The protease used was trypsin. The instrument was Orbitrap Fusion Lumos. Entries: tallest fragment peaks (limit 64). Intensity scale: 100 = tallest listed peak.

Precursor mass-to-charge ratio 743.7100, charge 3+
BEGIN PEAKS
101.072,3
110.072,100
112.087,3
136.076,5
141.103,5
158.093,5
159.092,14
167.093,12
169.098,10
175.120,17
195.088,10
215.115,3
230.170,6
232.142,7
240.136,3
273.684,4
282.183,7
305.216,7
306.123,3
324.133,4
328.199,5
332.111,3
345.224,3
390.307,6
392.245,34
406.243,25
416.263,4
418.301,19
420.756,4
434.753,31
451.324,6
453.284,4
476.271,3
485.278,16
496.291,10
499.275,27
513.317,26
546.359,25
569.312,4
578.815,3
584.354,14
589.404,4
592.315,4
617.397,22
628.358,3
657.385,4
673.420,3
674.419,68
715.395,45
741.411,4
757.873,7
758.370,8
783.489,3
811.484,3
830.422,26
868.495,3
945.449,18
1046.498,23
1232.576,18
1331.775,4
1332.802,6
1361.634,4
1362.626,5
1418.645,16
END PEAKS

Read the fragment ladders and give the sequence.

Neutral precursor mass: 2228.108 Da, from m/z 743.7100 at charge 3+.

From a start of water plus a proton (19.018), the y ions read from the C-terminal end:
y1 175.120: +156.102 = R
y2 232.142: +57.022 = G
y3 345.224: +113.082 = L/I
y4 416.263: +71.039 = A
y5 513.317: +97.054 = P
y6 584.354: +71.037 = A
y7 715.395: +131.041 = M
y8 830.422: +115.027 = D
y9 945.449: +115.027 = D
y10 1046.498: +101.049 = T
y11 1232.576: +186.078 = W
y? 1418.645: +186.069 = possibly W, or A + D, or E + G (order not shown)
Remaining mass between the last y ion and MH+: 810.47 = an unassigned stretch

b ladder as read from the N-terminus, with a proton (1.007) as the base:
b1 418.301: +417.294 = L/I with the terminal +304.21
b2 546.359: +128.058 = Q
b3 617.397: +71.038 = A
b4 674.419: +57.022 = G
b5 811.484: +137.065 = H
b6 868.495: +57.011 = G

Given the precursor mass, the b ion at 868.495 and the y ion at 1232.576 break bonds that are 129.05 apart: E

The matching peptide is [+304.2071]-LQAGHGEWTDDMAPALGR; 2228.097 Da is its calculated mass. These steps cannot tell L from I.

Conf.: very high
Peak labels: immonium H = 110.072 | b4 = 674.419 | y7 = 715.395 | b6²⁺ = 434.753 | b7²⁺ = 499.275 | y5 = 513.317 | y8 = 830.422 | b2 = 546.359 | b5²⁺ = 406.243 | y10 = 1046.498 | b3 = 617.397 | b1 = 418.301 | y11 = 1232.576 | y9 = 945.449 | y1 = 175.120 | y13 = 1418.645 | y6 = 584.354 | immonium W = 159.092 | int GH-CO = 167.093 | int GH = 195.088 | y5-NH3 = 496.291 | int AP = 169.098 | b11²⁺ isotope = 758.370 | y2 = 232.142 | cleaved tag = 305.216 | b11²⁺ = 757.873 | int PAL = 282.183 | a1 = 390.307 | y3-NH3 = 328.199 | y1-NH3 = 158.093 | int AP-CO = 141.103 | a3 = 589.404 | b8²⁺ = 592.315 | y4 = 416.263 | int HGE = 324.133 | a5 = 783.489 | y2-NH3 = 215.115 | y3 = 345.224 | immonium R-NH3 = 112.087 | b6 = 868.495 | int TDD = 332.111 | immonium Q = 101.072 | int APA = 240.136 | int HGE-H2O = 306.123 | b5 = 811.484